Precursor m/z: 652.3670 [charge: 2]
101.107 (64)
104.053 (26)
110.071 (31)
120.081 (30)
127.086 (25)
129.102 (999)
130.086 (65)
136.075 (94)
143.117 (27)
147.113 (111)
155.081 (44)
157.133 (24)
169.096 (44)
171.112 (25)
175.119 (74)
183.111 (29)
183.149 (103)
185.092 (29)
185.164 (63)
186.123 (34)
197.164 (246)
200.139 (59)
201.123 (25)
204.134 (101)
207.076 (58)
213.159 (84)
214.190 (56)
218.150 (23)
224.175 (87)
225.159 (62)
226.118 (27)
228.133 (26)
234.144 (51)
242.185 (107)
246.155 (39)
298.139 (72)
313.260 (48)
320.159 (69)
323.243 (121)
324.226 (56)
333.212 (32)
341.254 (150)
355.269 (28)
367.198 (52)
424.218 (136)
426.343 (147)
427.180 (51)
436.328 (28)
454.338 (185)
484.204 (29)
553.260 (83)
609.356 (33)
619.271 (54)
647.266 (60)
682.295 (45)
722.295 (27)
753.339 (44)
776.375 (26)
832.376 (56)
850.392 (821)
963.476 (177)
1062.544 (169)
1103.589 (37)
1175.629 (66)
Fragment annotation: 147.113 is y1 | 204.134 is y2 | 367.198 is y3 | 424.218 is y4 | 553.260 is y5 | 753.339 is y7 | 850.392 is y8 | 963.476 is y9 | 1062.544 is y10 | 1175.629 is y11 | 242.185 is b2 | 341.254 is b3 | 454.338 is b4 | 129.102 is y1-H2O | 130.086 is y1-NH3 | 186.123 is y2-H2O | 832.376 is y8-H2O | 224.175 is b2-H2O | 225.159 is b2-NH3 | 323.243 is b3-H2O | 324.226 is b3-NH3 | 436.328 is b4-H2O | 101.107 is a1 | 214.190 is a2 | 313.260 is a3 | 426.343 is a4 | 169.096 is int(PA) | 185.164 is int(LV-CO) | 213.159 is int(LV) | 298.139 is int(PAE) | 427.180 is int(PAEE) | 484.204 is int(PAEEG) | 647.266 is int(PAEEGY) | 136.075 is immonium Y
Candidates, best first:
1. KLVIPAEEGYGK (confidence 0.99)
Theoretical neutral mass: 1302.7184 Da | Explained intensity: 77% | Backbone bonds with an ion: 10 of 11 | Measured neutral mass: 1302.719 Da

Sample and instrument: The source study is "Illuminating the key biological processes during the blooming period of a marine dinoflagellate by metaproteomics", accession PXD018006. Taxon: Prorocentrum donghaiense. Conditions of this sample: material: cells (field phytoplankton); setting: coastal sea, dinoflagellate bloom area; extract: tryptic peptides, high-pH reversed-phase fraction. Proteins were cut into peptides with trypsin. MS2 spectra: HCD, acquired on Q Exactive HF.